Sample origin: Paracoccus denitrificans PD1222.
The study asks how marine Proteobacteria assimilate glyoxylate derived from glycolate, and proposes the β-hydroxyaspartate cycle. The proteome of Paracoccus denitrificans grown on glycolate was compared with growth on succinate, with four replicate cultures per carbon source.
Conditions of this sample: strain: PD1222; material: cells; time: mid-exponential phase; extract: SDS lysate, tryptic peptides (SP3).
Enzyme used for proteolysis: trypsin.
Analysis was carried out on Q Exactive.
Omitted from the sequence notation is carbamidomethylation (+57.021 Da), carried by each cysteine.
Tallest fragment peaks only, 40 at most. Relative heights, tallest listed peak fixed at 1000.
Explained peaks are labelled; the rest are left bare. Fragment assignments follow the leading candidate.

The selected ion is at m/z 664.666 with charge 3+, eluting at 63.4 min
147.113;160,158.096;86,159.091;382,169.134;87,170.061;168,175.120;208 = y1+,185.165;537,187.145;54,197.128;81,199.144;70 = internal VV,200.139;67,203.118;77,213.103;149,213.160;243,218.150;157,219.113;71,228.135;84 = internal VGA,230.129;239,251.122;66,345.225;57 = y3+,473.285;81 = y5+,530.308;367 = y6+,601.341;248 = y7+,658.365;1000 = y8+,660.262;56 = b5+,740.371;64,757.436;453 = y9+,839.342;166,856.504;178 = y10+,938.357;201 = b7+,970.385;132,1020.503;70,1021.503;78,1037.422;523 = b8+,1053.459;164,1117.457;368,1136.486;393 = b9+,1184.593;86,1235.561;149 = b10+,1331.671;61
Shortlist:
- YETHEYDVVVVGAGGAGLR - 0.99
Modified residues: none
Monoisotopic mass: 1990.9749 Da
Explained intensity: 52%
Bond coverage: 11 of 18
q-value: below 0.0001
Protein match: Succinate dehydrogenase flavoprotein subunit (sdhA, Q59661)
Residues: 6-24
Species: Paracoccus denitrificans
Precursor neutral mass: 1990.976 Da
Order not shown by the fragments: Y1-E5, Y6-D7, G15-A16, G17-L18